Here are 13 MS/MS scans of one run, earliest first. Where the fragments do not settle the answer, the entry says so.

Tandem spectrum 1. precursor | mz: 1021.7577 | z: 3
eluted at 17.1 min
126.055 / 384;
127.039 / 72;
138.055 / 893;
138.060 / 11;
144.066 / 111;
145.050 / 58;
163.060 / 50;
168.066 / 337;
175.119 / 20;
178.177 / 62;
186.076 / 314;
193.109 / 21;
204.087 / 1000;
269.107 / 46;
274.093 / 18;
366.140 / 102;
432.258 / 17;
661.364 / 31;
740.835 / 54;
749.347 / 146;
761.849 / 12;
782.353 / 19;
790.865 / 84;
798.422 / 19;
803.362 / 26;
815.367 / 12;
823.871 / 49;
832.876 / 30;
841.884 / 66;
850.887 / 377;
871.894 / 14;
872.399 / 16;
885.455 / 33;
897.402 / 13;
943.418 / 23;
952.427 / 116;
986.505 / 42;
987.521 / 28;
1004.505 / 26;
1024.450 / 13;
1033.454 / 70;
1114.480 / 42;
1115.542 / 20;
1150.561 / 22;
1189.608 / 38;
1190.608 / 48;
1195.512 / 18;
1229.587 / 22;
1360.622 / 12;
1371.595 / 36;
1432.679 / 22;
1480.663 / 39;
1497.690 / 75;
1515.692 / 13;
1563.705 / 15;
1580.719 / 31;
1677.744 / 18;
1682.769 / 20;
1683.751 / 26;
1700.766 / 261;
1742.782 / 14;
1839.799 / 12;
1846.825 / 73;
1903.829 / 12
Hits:
1. HMN(HexNAc3Hex5Fuc1)ETSHTQGSLR (0.90)
Stretches of unproven order: T8-Q9, G10-L12
Annotated peaks:
| m/z | ion |
|---|---|
| 204.087 | HexNAc |
| 138.055 | HexNAc fragment |
| 850.887 | Y1^2 |
| 168.066 | HexNAc-2H2O |
| 186.076 | HexNAc-H2O |
| 1700.766 | Y1 |
| 749.347 | Y0^2 |
| 952.427 | Y2^2 |
| 144.066 | HexNAc fragment |
| 366.140 | HexHexNAc |
| 1497.690 | Y0 |
| 1846.825 | Y1+Fuc |
| 1033.454 | Y3^2 |
| 269.107 | b2 |
| 1114.480 | Y4^2 |
| 986.505 | y9 |
| 885.455 | y8 |
| 661.364 | y6 |
| 1229.587 | y11 |
| 175.119 | y1 |
| 1115.542 | y10 |
| 798.422 | y7 |
| 1195.512 | Y5^2 |
| 432.258 | y4 |
| 1360.622 | y12 |

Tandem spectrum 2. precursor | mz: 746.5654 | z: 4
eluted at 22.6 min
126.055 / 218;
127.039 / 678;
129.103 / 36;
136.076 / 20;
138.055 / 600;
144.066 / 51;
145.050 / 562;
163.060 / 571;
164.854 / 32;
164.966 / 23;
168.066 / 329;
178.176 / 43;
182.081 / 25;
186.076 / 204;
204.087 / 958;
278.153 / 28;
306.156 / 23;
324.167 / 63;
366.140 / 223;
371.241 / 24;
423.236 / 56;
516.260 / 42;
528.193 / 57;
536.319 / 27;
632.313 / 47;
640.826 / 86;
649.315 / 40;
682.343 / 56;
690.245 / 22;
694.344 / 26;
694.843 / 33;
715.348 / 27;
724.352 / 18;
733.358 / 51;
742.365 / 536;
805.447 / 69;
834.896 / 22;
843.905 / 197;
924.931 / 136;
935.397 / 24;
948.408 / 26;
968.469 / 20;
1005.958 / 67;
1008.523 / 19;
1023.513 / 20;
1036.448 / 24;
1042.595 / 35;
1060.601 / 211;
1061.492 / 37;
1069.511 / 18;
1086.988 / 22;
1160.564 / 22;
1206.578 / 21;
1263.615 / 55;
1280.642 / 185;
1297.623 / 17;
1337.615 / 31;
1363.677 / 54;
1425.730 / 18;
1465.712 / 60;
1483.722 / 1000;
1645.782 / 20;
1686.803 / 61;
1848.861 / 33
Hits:
1. VSHVLN(HexNAc2Hex8)DTHMK (0.90)
Stretches of unproven order: V1-H3, N6-D7, T8-H9, M10-K11
Annotated peaks:
| m/z | ion |
|---|---|
| 1483.722 | Y1 |
| 204.087 | HexNAc |
| 138.055 | HexNAc fragment |
| 742.365 | Y1^2 |
| 168.066 | HexNAc-2H2O |
| 366.140 | HexHexNAc |
| 186.076 | HexNAc-H2O |
| 843.905 | Y2^2 |
| 1280.642 | Y0 |
| 924.931 | Y3^2 |
| 640.826 | Y0^2 |
| 1005.958 | Y4^2 |
| 324.167 | b3 |
| 1686.803 | Y2 |
| 528.193 | Hex2HexNAc |
| 423.236 | b4 |
| 144.066 | HexNAc fragment |
| 516.260 | y4 |
| 129.103 | y1-H2O |
| 1848.861 | Y3 |
| 278.153 | y2 |
| 536.319 | b5 |
| 306.156 | b3-H2O |
| 1086.988 | Y5^2 |

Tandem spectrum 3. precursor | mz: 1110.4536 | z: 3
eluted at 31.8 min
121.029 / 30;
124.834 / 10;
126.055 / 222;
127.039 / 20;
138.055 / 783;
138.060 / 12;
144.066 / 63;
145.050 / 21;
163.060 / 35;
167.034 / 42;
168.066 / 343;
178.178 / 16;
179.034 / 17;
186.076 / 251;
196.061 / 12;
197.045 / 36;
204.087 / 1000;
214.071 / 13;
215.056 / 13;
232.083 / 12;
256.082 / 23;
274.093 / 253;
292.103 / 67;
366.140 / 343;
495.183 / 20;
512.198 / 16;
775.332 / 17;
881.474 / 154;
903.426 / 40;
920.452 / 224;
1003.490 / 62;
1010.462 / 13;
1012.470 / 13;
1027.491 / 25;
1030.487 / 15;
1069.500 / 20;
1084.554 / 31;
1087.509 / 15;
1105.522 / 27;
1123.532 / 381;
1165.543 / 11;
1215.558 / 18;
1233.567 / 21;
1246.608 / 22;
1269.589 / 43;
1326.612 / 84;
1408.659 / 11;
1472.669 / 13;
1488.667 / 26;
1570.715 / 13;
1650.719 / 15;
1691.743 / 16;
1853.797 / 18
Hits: no confident match

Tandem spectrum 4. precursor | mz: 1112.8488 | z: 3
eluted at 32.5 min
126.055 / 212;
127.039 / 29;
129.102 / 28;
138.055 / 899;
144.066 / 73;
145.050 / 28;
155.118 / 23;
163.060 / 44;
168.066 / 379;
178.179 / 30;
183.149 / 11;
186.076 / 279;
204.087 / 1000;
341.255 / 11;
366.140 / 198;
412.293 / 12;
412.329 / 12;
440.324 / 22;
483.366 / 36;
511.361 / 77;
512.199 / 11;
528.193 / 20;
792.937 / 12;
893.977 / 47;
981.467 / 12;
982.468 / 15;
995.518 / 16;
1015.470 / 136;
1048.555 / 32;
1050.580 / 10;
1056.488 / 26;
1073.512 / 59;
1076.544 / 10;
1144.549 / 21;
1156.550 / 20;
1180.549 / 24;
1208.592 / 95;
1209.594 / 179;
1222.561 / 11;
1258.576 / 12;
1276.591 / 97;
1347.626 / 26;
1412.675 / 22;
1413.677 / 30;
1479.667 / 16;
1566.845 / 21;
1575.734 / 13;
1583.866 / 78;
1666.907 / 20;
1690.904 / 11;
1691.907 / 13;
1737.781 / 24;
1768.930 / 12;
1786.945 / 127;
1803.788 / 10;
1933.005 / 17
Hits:
1. KVLVAPPSEEANTTK carrying about 1753 Da of N-glycan of unsettled composition (0.90)
Annotated peaks:
| m/z | ion |
|---|---|
| 204.087 | HexNAc |
| 138.055 | HexNAc fragment |
| 168.066 | HexNAc-2H2O |
| 186.076 | HexNAc-H2O |
| 366.140 | HexHexNAc |
| 1786.945 | Y1 |
| 1583.866 | Y0 |
| 511.361 | b5 |
| 144.066 | HexNAc fragment |
| 1073.512 | y10 |
| 893.977 | Y1^2 |
| 483.366 | a5 |
| 129.102 | y1-H2O |
| 1056.488 | y10-NH3 |
| 440.324 | b4 |
| 1144.549 | y11 |
| 528.193 | Hex2HexNAc |
| 1933.005 | Y1+Fuc |
| 995.518 | Y2^2 |
| 412.329 | a4 |
| 341.255 | b3 |
| 512.199 | HexHexNAcFuc |
| 1050.580 | b10 |
| 1076.544 | Y3^2 |

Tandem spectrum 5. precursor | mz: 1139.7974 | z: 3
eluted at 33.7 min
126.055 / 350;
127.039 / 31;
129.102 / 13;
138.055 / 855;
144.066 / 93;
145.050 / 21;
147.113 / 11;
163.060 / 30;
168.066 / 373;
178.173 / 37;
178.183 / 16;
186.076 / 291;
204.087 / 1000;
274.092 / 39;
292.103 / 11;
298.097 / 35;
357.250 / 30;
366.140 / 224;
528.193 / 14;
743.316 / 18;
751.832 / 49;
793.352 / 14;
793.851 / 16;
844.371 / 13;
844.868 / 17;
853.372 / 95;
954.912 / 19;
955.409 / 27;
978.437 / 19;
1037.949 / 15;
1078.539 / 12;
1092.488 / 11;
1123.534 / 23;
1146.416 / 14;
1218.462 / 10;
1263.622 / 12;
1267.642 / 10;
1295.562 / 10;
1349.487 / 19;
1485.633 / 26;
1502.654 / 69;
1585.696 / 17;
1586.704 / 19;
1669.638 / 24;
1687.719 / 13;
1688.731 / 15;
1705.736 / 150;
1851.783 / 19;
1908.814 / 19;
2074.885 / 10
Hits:
1. C(cam)HLNNSEC(cam)MPIK plus an N-glycan near 1915 Da; its composition is open (0.90)
Annotated peaks:
| m/z | ion |
|---|---|
| 204.087 | HexNAc |
| 138.055 | HexNAc fragment |
| 168.066 | HexNAc-2H2O |
| 186.076 | HexNAc-H2O |
| 366.140 | HexHexNAc |
| 1705.736 | Y1 |
| 853.372 | Y1^2 |
| 144.066 | HexNAc fragment |
| 1502.654 | Y0 |
| 751.832 | Y0^2 |
| 298.097 | b2 |
| 357.250 | y3 |
| 955.409 | Y2^2 M+1 |
| 1908.814 | Y2 |
| 978.437 | y8 |
| 1851.783 | Y1+Fuc |
| 954.912 | Y2^2 |
| 1146.416 | b9 |
| 528.193 | Hex2HexNAc |
| 129.102 | y1-H2O |
| 147.113 | y1 |
| 1092.488 | y9 |

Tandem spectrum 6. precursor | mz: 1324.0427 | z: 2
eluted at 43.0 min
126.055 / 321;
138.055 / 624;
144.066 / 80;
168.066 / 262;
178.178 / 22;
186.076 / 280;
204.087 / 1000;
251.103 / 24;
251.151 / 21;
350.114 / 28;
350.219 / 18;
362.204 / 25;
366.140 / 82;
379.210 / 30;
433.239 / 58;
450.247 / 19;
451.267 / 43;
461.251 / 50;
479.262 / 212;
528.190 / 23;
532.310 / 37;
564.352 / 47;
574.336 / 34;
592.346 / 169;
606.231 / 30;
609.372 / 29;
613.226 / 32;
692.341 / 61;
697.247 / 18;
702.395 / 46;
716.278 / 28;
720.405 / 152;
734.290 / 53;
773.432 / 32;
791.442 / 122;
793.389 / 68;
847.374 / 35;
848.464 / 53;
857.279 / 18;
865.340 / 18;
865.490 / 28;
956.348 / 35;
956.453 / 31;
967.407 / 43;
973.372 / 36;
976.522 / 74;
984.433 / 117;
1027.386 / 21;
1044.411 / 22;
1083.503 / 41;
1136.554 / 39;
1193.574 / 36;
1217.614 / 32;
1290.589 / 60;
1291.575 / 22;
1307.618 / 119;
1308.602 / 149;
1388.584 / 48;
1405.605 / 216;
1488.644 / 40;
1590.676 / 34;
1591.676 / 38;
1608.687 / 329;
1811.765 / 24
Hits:
1. DYGN(HexNAc3Hex3Fuc1)YTC(cam)VATNK (0.90)
Stretches of unproven order: Y2-N4, T10-K12
Annotated peaks:
| m/z | ion |
|---|---|
| 204.087 | HexNAc |
| 138.055 | HexNAc fragment |
| 1608.687 | Y1 |
| 186.076 | HexNAc-H2O |
| 168.066 | HexNAc-2H2O |
| 1405.605 | Y0 |
| 366.140 | HexHexNAc |
| 144.066 | HexNAc fragment |
| 793.389 | y7 |
| 692.341 | y6 |
| 1290.589 | y11 |
| 433.239 | y4 |
| 532.310 | y5 |
| 973.372 | b8 |
| 956.348 | b8-NH3 |
| 613.226 | b5 |
| 956.453 | y8 |
| 362.204 | y3 |
| 251.103 | a2 |
| 1811.765 | Y2 |
| 528.190 | Hex2HexNAc |
| 1044.411 | b9 |
| 1027.386 | b9-NH3 |
| 857.279 | b7-NH3 |
| 697.247 | b6-NH3 |

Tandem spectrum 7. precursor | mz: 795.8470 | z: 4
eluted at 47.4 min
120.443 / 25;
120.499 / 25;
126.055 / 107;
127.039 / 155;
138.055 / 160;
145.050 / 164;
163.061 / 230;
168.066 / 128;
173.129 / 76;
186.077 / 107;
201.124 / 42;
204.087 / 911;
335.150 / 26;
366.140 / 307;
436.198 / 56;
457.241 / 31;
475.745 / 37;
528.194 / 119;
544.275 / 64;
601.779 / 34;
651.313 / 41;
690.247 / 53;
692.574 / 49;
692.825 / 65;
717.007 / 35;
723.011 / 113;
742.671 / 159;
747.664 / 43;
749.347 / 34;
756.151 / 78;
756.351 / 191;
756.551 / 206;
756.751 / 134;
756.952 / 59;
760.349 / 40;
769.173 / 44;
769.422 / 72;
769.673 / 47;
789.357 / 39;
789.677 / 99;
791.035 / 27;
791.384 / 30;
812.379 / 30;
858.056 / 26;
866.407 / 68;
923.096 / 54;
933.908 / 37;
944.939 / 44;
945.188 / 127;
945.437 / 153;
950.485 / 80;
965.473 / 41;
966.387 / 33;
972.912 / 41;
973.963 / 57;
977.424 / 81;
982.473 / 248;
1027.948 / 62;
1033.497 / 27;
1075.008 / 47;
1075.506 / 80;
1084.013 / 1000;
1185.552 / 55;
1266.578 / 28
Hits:
1. VTQQSPTSMNQVN(HexNAc2Hex5)LTC(cam)R (0.90)
Stretches of unproven order: V1-T2, P6-L14, C16-R17
Annotated peaks:
| m/z | ion |
|---|---|
| 1084.013 | Y1^2 |
| 204.087 | HexNAc |
| 366.140 | HexHexNAc |
| 982.473 | Y0^2 |
| 138.055 | HexNAc fragment |
| 168.066 | HexNAc-2H2O |
| 528.194 | Hex2HexNAc |
| 723.011 | Y1^3 |
| 186.077 | HexNAc-H2O |
| 173.129 | a2 |
| 544.275 | b5 |
| 436.198 | y3 |
| 1185.552 | Y2^2 |
| 201.124 | b2 |
| 457.241 | b4 |
| 812.379 | b8-NH3 |
| 1266.578 | Y3^2 |
| 335.150 | y2 |

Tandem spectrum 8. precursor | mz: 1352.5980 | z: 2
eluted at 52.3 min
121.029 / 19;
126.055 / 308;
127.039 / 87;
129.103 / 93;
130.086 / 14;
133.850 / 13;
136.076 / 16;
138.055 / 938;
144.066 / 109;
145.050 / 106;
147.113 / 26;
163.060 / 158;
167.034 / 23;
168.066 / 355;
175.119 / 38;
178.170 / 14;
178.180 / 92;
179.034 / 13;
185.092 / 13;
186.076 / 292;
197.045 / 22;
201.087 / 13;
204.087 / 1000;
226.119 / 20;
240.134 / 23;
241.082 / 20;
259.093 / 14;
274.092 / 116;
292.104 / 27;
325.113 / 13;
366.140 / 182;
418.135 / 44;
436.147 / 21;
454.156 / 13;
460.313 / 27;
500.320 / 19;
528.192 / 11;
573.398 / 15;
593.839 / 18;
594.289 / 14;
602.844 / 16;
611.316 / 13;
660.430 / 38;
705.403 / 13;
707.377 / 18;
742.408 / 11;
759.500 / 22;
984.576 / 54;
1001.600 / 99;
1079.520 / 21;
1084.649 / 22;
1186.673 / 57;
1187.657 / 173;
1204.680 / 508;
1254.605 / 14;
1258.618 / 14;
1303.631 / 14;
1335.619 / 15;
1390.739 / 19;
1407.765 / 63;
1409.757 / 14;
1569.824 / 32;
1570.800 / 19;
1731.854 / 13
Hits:
1. QNVSLSILK, glycosylated (about 1703 Da of glycan, composition uncertain) (0.90)
Annotated peaks:
| m/z | ion |
|---|---|
| 204.087 | HexNAc |
| 138.055 | HexNAc fragment |
| 1204.680 | Y1 |
| 168.066 | HexNAc-2H2O |
| 186.076 | HexNAc-H2O |
| 366.140 | HexHexNAc |
| 144.066 | HexNAc fragment |
| 1001.600 | Y0 |
| 129.103 | y1-H2O |
| 1407.765 | Y2 |
| 660.430 | y6 |
| 1569.824 | Y3 |
| 460.313 | y4 |
| 147.113 | y1 |
| 759.500 | y7 |
| 602.844 | Y1^2 |
| 573.398 | y5 |
| 130.086 | y1-NH3 |
| 1731.854 | Y4 |
| 611.316 | b6-H2O |
| 528.192 | Hex2HexNAc |
| 742.408 | b7 |

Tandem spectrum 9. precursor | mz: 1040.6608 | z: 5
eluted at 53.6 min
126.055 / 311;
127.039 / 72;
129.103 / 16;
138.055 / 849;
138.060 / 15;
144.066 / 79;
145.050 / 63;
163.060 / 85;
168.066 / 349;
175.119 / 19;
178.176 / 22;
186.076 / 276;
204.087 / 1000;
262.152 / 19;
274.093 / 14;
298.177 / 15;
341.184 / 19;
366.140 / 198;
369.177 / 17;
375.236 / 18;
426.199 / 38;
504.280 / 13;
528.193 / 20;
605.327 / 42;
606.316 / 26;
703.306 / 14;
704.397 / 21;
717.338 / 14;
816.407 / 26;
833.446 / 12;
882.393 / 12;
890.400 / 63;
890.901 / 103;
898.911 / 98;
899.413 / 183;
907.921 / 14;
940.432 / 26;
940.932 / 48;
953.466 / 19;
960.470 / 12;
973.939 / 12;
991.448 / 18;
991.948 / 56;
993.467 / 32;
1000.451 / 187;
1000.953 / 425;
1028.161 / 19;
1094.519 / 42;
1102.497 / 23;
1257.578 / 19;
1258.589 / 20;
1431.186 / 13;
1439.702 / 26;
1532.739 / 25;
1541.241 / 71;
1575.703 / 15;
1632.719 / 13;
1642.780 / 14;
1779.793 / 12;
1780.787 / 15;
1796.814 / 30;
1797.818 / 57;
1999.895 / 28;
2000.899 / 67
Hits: unassigned

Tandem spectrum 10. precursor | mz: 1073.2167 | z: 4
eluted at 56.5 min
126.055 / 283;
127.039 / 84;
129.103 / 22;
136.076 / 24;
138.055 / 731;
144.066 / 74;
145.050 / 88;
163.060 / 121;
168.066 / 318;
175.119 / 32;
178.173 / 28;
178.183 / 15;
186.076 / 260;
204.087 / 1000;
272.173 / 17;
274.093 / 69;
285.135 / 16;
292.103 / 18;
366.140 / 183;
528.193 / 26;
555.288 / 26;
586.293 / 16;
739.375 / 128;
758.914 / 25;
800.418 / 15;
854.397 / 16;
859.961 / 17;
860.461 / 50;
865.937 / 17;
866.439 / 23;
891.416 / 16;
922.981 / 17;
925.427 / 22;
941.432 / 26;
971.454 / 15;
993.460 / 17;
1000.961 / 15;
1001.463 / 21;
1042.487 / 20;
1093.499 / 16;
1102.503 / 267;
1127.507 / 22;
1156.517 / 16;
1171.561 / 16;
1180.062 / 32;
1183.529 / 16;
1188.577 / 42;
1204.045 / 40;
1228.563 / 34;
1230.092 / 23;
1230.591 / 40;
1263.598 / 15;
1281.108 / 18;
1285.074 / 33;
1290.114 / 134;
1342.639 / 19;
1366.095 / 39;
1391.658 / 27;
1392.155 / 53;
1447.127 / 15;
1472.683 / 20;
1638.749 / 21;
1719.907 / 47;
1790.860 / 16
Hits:
1. HNFRPGTDFVVEYIDSNHTK plus an N-glycan near 1914 Da; its composition is open (0.90)
Annotated peaks:
| m/z | ion |
|---|---|
| 204.087 | HexNAc |
| 138.055 | HexNAc fragment |
| 168.066 | HexNAc-2H2O |
| 186.076 | HexNAc-H2O |
| 366.140 | HexHexNAc |
| 1290.114 | Y1^2 |
| 144.066 | HexNAc fragment |
| 274.093 | NeuAc-H2O |
| 1392.155 | Y2^2 M+1 |
| 1391.658 | Y2^2 |
| 528.193 | Hex2HexNAc |
| 555.288 | b4 |
| 136.076 | imm Y |
| 925.427 | b8 |
| 129.103 | y1-H2O |
| 1472.683 | Y3^2 |
| 292.103 | NeuAc |
| 1790.860 | b15 |
| 586.293 | y5 |
| 854.397 | y15-NH3^2 |
| 1171.561 | b10 |
| 285.135 | y5-NH3^2 |

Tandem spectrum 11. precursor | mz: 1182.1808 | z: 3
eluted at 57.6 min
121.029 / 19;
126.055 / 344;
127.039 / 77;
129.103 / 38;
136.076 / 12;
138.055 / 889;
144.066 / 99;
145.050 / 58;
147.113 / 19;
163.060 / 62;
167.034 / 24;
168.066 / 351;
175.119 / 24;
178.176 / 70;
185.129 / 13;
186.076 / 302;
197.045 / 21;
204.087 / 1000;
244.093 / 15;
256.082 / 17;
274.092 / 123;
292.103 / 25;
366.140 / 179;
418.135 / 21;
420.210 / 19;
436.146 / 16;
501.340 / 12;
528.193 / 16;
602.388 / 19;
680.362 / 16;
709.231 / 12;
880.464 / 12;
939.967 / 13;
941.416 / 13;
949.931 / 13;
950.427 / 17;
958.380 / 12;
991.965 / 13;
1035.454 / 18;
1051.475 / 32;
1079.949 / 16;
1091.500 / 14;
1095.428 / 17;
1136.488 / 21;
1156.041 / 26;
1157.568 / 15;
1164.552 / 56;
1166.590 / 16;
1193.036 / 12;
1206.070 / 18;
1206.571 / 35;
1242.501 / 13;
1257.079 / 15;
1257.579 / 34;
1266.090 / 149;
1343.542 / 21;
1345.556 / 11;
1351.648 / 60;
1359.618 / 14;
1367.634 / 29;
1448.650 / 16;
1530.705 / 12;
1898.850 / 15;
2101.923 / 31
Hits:
1. DQSEDDRQHEC(cam)LNVTQLLK, glycosylated (about 1216 Da of glycan, composition uncertain) (0.90)
Annotated peaks:
| m/z | ion |
|---|---|
| 204.087 | HexNAc |
| 138.055 | HexNAc fragment |
| 168.066 | HexNAc-2H2O |
| 186.076 | HexNAc-H2O |
| 366.140 | HexHexNAc |
| 1266.090 | Y1^2 |
| 144.066 | HexNAc fragment |
| 1164.552 | Y0^2 |
| 129.103 | y1-H2O |
| 1367.634 | Y2^2 |
| 602.388 | y5 |
| 147.113 | y1 |
| 528.193 | Hex2HexNAc |
| 1448.650 | Y3^2 |
| 244.093 | b2 |
| 1091.500 | b18^2 |
| 501.340 | y4 |

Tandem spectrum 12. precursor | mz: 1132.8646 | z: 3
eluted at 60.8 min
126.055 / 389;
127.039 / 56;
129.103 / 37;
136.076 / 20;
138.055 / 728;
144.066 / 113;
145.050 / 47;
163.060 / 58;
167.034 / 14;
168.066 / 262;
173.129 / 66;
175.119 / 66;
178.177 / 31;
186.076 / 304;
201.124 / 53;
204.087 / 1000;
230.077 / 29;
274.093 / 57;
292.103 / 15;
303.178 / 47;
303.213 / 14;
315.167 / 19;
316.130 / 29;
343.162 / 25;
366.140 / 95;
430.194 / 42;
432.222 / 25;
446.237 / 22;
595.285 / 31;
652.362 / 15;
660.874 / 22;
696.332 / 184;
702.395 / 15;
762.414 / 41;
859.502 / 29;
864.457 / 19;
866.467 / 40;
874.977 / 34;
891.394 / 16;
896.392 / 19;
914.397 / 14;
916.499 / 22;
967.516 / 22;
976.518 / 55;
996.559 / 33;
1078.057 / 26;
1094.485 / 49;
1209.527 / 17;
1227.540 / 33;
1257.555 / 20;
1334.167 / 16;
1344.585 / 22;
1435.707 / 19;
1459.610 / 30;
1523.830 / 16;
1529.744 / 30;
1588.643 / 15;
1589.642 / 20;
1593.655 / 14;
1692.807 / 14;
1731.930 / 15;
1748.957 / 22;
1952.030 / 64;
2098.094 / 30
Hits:
1. EWLPLNHSVNSVVVR plus an N-glycan near 1648 Da; its composition is open (0.90)
Annotated peaks:
| m/z | ion |
|---|---|
| 204.087 | HexNAc |
| 138.055 | HexNAc fragment |
| 186.076 | HexNAc-H2O |
| 168.066 | HexNAc-2H2O |
| 144.066 | HexNAc fragment |
| 366.140 | HexHexNAc |
| 175.119 | y1 |
| 1952.030 | Y1 |
| 976.518 | Y1^2 |
| 874.977 | Y0^2 |
| 996.559 | y9 |
| 2098.094 | Y1+Fuc |
| 859.502 | y8 |
| 316.130 | b2 |
| 1078.057 | Y2^2 |
| 1748.957 | Y0 |
| 660.874 | y12^2 |
| 652.362 | y12-NH3^2 |

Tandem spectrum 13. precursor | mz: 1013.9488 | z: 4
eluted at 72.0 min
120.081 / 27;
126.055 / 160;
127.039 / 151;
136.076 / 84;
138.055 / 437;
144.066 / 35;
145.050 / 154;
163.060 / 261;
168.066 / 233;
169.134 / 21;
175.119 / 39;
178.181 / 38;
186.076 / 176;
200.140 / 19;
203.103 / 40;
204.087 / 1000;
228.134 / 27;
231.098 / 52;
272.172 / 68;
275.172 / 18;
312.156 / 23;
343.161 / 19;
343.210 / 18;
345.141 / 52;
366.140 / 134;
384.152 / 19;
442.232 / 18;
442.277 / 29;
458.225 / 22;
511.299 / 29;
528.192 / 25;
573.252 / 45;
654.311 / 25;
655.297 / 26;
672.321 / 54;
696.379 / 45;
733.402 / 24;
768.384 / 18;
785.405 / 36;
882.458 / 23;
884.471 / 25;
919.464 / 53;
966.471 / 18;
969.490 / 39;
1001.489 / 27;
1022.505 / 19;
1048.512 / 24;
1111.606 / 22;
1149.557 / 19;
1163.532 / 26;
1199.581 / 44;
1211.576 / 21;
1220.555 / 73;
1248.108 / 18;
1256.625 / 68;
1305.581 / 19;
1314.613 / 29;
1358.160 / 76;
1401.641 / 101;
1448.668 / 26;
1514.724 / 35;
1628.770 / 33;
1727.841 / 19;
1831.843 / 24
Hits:
1. TENLDVIVN(HexNAc2Hex7)ISDTESWGQHVQK (0.90)
Taxon: Mus musculus
Stretches of unproven order: T1-E2, T13-E14, G17-Q18, H19-V20, Q21-K22
Annotated peaks:
| m/z | ion |
|---|---|
| 204.087 | HexNAc |
| 138.055 | HexNAc fragment |
| 168.066 | HexNAc-2H2O |
| 186.076 | HexNAc-H2O |
| 366.140 | HexHexNAc |
| 1401.641 | y12 |
| 1358.160 | Y1^2 |
| 1256.625 | Y0^2 |
| 672.321 | b6 |
| 345.141 | b3 |
| 231.098 | b2 |
| 573.252 | b5 |
| 696.379 | y6 |
| 1199.581 | y10 |
| 203.103 | a2 |
| 969.490 | y8 |
| 785.405 | b7 |
| 1514.724 | y13 |
| 144.066 | HexNAc fragment |
| 1628.770 | y14 |
| 1314.613 | y11 |
| 511.299 | y4 |
| 228.134 | internal NL |
| 655.297 | b6-NH3 |
| 528.192 | Hex2HexNAc |
| 654.311 | b6-H2O |
| 884.471 | b8 |
| 882.458 | y7 |
| 1111.606 | b10 |
| 458.225 | b4 |
| 343.161 | internal NLD |
| 1727.841 | y15 |
| 200.140 | internal NL-CO |
| 768.384 | b7-NH3 |
| 442.232 | internal NLDV |
| 275.172 | y2 |

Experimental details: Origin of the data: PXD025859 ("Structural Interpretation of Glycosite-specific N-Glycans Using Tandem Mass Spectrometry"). The study develops StrucGP, an algorithm for interpreting site-specific N-glycan structures on intact glycopeptides from tandem mass spectra. Intact glycopeptides from mouse brain, Drosophila cells and a mixture of four standard glycoproteins were analysed, using different combinations of desalting and enrichment columns and exoglycosidase digestions (sialidase, fucosidase, hexosaminidase, galactosidase) to validate the structure assignments. The digesting enzyme was trypsin. MS instrument: Orbitrap Fusion Lumos | fragmentation: HCD.